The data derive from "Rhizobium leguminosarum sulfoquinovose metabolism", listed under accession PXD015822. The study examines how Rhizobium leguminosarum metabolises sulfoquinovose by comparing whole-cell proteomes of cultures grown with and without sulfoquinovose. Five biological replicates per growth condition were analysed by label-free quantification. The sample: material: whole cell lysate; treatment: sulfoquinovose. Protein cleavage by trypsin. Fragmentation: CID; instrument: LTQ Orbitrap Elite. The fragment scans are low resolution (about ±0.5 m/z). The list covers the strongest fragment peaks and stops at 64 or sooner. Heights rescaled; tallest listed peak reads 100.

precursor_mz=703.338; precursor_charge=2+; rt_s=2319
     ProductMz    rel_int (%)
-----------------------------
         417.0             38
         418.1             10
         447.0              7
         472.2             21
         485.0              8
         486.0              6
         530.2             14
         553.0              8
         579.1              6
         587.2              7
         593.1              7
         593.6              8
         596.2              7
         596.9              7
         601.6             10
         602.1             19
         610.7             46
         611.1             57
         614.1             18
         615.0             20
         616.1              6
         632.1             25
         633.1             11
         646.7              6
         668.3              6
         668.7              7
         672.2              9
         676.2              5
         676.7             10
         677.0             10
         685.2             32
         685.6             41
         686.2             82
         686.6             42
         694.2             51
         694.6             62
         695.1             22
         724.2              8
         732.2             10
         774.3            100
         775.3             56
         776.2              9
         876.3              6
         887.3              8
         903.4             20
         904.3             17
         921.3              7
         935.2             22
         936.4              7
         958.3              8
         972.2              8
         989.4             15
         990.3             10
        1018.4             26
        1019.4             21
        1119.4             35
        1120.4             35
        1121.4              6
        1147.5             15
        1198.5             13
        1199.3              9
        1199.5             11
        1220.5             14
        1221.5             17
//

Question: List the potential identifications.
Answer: {"NATTDEPFLNQR": "99%"}

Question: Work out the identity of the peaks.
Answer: 417.0 -> y3 | 418.1 -> y3 iso1 | 485.0 -> b5-H2O | 530.2 -> y4 | 611.1 -> y10^2 | 614.1 -> b6-H2O | 615.0 -> b6-NH3 | 616.1 -> b6-NH3 iso1 | 632.1 -> b6 | 633.1 -> b6 iso1 | 694.6 -> prec-H2O^2 | 774.3 -> y6 | 775.3 -> y6 iso1 | 876.3 -> b8 | 903.4 -> y7 | 972.2 -> b9-NH3 | 989.4 -> b9 | 990.3 -> b9 iso1 | 1018.4 -> y8 | 1119.4 -> y9 | 1220.5 -> y10

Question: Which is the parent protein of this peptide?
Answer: NfeD-like C-terminal domain-containing protein (A4A59_14690, A0A154IKZ3, Rhizobium leguminosarum), residues 83 to 94 (not unique: other genes encoding it, 10).

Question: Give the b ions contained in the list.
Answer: b6, b8 and b9.

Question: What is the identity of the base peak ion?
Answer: m/z 774.3: y6, the last 6 residues (PFLNQR), charge 1+.

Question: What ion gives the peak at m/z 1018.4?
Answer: Peak m/z 1018.4 -> y8: the last 8 residues (DEPFLNQR), charge 1+.